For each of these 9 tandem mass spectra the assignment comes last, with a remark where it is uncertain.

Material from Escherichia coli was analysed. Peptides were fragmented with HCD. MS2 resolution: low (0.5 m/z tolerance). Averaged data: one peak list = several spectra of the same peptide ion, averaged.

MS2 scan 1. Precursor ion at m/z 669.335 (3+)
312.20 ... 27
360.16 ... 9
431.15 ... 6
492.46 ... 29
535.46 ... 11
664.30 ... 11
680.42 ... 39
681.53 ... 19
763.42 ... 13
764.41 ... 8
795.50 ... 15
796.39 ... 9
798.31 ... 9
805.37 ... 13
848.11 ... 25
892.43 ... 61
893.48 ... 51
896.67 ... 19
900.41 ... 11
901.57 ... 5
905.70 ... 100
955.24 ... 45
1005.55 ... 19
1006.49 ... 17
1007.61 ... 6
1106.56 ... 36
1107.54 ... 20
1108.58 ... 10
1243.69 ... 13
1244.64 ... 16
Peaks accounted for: 312.20 -> b3; 492.46 -> b9-H2O²⁺; 664.30 -> b12²⁺; 680.42 -> y5; 681.53 -> y5+i; 763.42 -> b7; 764.41 -> b7+i; 795.50 -> y6; 796.39 -> y6+i; 798.31 -> y13²⁺; 848.11 -> y14²⁺; 892.43 -> y7; 896.67 -> y15-H2O²⁺; 900.41 -> b8; 901.57 -> b8+i; 905.70 -> y15²⁺; 955.24 -> y16²⁺; 1005.55 -> y8; 1106.56 -> y9; 1107.54 -> y9+i; 1243.69 -> y10
Peptide candidates:
- PVDVNTHHTLPDFIMNR [very strong]
Share of listed intensity explained: 79%; Order taken from the database: N5-H7, F13-R17

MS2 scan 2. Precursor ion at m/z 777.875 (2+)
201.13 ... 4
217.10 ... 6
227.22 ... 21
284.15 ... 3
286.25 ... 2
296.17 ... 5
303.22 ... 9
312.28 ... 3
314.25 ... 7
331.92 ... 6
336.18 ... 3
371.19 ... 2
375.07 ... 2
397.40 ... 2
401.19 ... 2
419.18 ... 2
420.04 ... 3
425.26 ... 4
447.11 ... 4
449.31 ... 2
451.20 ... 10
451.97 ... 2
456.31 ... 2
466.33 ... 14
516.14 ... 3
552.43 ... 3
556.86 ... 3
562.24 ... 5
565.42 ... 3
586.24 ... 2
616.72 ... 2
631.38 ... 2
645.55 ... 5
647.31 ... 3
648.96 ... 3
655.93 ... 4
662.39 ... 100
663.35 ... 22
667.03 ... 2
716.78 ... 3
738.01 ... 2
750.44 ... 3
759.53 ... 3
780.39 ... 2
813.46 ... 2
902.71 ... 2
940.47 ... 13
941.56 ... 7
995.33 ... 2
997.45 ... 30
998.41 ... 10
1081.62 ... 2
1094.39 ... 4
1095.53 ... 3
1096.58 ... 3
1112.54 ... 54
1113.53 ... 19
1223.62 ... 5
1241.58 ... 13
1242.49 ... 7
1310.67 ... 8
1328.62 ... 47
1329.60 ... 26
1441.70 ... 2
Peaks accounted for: 227.22 -> b2; 296.17 -> b3-H2O; 303.22 -> y3; 314.25 -> b3; 425.26 -> b4-H2O; 449.31 -> y4-NH3; 466.33 -> y4; 556.86 -> y10²⁺; 565.42 -> y5; 662.39 -> y6; 663.35 -> y6+i; 750.44 -> a7; 759.53 -> y7-H2O; 940.47 -> y8; 941.56 -> y8+i; 997.45 -> y9; 998.41 -> y9+i; 1112.54 -> y10; 1113.53 -> y10+i; 1223.62 -> y11-H2O; 1241.58 -> y11; 1242.49 -> y11+i; 1310.67 -> y12-H2O; 1328.62 -> y12; 1329.60 -> y12+i; 1441.70 -> y13
Peptide candidates:
- LLSEN(deam)GYDPVYGAR [very strong]
Share of listed intensity explained: 79%; Order taken from the database: Y7-D8, G12-R14

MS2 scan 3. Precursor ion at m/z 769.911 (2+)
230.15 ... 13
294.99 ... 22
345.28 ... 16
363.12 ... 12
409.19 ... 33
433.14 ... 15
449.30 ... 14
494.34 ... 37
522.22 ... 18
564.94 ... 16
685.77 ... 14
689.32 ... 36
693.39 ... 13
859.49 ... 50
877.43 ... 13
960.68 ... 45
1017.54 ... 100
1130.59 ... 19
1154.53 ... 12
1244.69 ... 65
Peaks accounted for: 294.99 -> b2; 345.28 -> y3; 409.19 -> b4; 494.34 -> a5; 522.22 -> b5; 689.32 -> y7; 859.49 -> y9; 960.68 -> y10; 1017.54 -> y11; 1130.59 -> y12; 1244.69 -> y14
Peptide candidates:
- FFGGLGTLGGGMVLGR [strong]
Share of listed intensity explained: 78%; Order taken from the database: L8-G9, G10-V13, L14-R16

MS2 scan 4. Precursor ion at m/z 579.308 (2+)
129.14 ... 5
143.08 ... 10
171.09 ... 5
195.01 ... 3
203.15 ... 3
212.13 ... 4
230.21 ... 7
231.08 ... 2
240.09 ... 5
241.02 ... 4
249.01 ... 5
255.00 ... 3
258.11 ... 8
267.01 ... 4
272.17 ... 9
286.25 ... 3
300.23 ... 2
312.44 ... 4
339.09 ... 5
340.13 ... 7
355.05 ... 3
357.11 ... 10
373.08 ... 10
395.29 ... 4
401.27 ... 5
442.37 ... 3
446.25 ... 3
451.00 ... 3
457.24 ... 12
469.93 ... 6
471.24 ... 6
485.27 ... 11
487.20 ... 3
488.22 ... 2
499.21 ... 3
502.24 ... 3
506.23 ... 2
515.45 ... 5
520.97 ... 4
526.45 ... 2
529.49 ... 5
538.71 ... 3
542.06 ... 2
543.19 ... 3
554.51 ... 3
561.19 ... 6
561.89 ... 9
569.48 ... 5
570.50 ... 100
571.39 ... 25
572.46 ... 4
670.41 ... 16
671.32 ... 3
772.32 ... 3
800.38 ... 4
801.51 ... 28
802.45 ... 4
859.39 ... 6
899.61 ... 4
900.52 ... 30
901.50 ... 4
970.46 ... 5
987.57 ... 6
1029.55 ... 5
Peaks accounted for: 230.21 -> a2; 240.09 -> b2-H2O; 258.11 -> b2; 272.17 -> y2; 339.09 -> b3-H2O; 340.13 -> b3-NH3; 357.11 -> b3; 401.27 -> y7²⁺; 457.24 -> y4; 471.24 -> b4-NH3; 570.50 -> p-H2O²⁺; 670.41 -> y6; 671.32 -> y6+i; 801.51 -> y7; 802.45 -> y7+i; 900.52 -> y8; 901.50 -> y8+i; 1029.55 -> y9
Peptide candidates:
- QEVMVNGKPR [very strong]
Share of listed intensity explained: 55%; Order taken from the database: V5-N6, G7-K8, P9-R10

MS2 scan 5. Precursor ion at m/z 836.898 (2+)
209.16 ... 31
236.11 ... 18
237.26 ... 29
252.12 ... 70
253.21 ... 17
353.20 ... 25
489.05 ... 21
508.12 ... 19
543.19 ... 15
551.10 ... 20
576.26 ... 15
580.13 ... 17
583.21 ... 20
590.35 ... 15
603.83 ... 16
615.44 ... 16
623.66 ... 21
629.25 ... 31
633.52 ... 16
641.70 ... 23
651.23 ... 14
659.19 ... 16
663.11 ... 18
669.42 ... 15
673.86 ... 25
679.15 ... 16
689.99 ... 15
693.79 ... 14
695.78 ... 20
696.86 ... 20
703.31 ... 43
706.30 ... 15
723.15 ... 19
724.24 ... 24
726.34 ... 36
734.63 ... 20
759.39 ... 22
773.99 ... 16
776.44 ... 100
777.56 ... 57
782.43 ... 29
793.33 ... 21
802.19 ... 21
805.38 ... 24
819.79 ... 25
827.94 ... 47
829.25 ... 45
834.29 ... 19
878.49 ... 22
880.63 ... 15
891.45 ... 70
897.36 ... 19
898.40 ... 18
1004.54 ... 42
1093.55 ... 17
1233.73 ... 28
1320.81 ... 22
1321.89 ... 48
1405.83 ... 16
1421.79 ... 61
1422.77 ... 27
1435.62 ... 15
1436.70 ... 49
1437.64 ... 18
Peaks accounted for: 252.12 -> b2; 353.20 -> b3; 590.35 -> y5; 651.23 -> b6-H2O; 669.42 -> b6; 759.39 -> y7-NH3 or y14-H2O²⁺; 776.44 -> y7; 777.56 -> y7+i; 782.43 -> b7; 827.94 -> p-H2O²⁺; 891.45 -> y8; 897.36 -> b8; 1004.54 -> y9; 1233.73 -> y11; 1320.81 -> y12; 1421.79 -> y13; 1422.77 -> y13+i
Peptide candidates:
- HNTSTQLN(deam)GENSTLR [very strong]
Share of listed intensity explained: 39%; Order taken from the database: H1-N2, T5-Q6, G9-E10, N11-R15

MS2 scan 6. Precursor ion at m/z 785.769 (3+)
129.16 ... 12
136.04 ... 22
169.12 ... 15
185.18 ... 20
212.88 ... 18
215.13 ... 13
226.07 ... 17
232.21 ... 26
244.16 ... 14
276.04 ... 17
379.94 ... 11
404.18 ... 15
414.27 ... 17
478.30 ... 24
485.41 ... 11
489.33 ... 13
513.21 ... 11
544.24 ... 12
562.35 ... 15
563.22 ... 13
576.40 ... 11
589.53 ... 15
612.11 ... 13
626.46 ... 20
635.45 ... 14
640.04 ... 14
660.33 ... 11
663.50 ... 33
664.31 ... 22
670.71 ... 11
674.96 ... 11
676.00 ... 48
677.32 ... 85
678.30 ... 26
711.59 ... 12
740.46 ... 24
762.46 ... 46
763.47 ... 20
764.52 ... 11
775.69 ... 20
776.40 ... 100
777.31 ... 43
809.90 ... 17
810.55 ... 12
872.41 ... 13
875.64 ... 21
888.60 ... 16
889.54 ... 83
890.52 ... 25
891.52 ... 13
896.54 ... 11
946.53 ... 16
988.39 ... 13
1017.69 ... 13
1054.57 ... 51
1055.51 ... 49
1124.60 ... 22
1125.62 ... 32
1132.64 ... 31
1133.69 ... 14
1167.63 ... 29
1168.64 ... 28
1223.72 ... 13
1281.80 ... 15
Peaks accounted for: 129.16 -> y1-H2O; 136.04 -> imm. Y; 414.27 -> b4; 478.30 -> y4; 513.21 -> b5; 626.46 -> b6; 663.50 -> y6; 762.46 -> y7; 763.47 -> y7+i; 875.64 -> b18²⁺ or y8; 946.53 -> y9; 988.39 -> b20²⁺; 1017.69 -> y10; 1132.64 -> y11; 1133.69 -> y11+i; 1223.72 -> b12
Peptide candidates:
- AVQDVILKN(deam)GALN(deam)AAIVGQPAYK [very strong]
Share of listed intensity explained: 22%; Order taken from the database: A1-D4, L7-L12, A15-I16, G18-Q19, A21-K23

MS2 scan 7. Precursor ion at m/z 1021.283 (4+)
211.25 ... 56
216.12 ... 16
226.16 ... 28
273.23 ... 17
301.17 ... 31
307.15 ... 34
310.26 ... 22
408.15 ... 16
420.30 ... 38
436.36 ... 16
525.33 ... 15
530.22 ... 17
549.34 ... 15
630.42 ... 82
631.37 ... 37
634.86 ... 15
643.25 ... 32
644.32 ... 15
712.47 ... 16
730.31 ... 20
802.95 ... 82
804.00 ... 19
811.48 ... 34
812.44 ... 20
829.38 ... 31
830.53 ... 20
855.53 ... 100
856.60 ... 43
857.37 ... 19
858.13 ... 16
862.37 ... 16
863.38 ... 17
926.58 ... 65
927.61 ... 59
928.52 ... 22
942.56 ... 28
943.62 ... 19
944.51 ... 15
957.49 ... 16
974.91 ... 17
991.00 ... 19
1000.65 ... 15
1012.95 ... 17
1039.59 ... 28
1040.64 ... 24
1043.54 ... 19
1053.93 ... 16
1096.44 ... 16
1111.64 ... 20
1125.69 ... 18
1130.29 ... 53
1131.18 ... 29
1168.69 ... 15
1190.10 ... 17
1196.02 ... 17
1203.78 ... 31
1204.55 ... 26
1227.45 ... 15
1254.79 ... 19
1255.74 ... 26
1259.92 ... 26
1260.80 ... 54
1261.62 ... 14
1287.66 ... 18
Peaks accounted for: 273.23 -> a2; 301.17 -> b2; 307.15 -> y2; 420.30 -> y3; 530.22 -> b5; 630.42 -> y5; 631.37 -> y5+i; 643.25 -> b6; 712.47 -> b7-H2O; 730.31 -> b7; 802.95 -> b21³⁺; 811.48 -> b8-H2O; 812.44 -> b8-H2O+i; 829.38 -> b8; 830.53 -> b8+i; 855.53 -> y7; 856.60 -> y7+i; 863.38 -> b15²⁺; 926.58 -> y8; 942.56 -> b9; 943.62 -> b9+i; 1039.59 -> y9; 1043.54 -> b10 or y18²⁺; 1130.29 -> b20²⁺; 1203.78 -> b21²⁺; 1254.79 -> y11; 1287.66 -> b12
Peptide candidates:
- HYASAISVLTDEKYFQGSFNFLPIVSQIAPQPILC(cam)K [very strong]
Share of listed intensity explained: 54%; Order taken from the database: H1-Y2, A3-A5, T10-E12, K13-F15, Q16-N20, L22-V25, S26-Q27, P30-Q31, P32-I33, C35-K36

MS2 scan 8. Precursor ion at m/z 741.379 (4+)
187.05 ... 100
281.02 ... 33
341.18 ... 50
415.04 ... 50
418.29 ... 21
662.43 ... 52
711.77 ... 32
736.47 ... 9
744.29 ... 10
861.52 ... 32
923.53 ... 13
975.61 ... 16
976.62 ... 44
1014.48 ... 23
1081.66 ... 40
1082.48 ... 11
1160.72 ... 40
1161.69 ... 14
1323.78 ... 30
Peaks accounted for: 187.05 -> b2; 418.29 -> y4; 662.43 -> y6; 744.29 -> b8; 861.52 -> y8; 975.61 -> y9; 1160.72 -> y11; 1161.69 -> y11+i; 1323.78 -> y12
Peptide candidates:
- DAVTSAQAQLDVAIQQYNANQAMILGTK [strong]
Share of listed intensity explained: 51%; Order taken from the database: D1-A2, V3-A8, Q9-Q16, N18-A19, Q21-A22, M23-I24, L25-K28

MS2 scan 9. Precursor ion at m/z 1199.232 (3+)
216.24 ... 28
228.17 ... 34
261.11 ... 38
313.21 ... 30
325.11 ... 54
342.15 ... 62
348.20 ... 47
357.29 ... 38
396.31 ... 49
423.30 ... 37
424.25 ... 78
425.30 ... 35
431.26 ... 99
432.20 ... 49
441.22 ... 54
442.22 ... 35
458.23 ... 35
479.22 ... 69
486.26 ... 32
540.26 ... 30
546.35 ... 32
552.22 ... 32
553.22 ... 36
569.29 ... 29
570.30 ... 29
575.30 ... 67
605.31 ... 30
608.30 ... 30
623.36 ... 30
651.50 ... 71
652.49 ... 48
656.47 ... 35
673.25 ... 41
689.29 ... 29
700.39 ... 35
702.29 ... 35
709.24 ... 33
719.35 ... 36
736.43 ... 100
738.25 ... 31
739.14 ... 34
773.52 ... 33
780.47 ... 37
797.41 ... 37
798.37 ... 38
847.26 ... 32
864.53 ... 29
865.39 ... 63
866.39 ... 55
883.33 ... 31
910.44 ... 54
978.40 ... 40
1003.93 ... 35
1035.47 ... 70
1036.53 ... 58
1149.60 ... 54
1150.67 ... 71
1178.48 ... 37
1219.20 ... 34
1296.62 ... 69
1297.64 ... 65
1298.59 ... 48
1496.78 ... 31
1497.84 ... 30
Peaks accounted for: 228.17 -> b2; 261.11 -> y2; 342.15 -> b3; 348.20 -> y3; 441.22 -> b4; 479.22 -> y4; 608.30 -> y5; 736.43 -> y7; 797.41 -> b7; 865.39 -> y8; 910.44 -> b8; 978.40 -> y9; 1035.47 -> y10; 1036.53 -> y10+i
Peptide candidates:
- QVNVNLELQQSSQNQVDSSSIFN(deam)GIEGAEMSNK [weak]
- QVNVNLELQQSSQN(deam)QVDSSSIFNGIEGAEMSNK [very weak]
- QVNVN(deam)LELQQSSQNQVDSSSIFNGIEGAEMSNK [very weak]
Localization is not certain.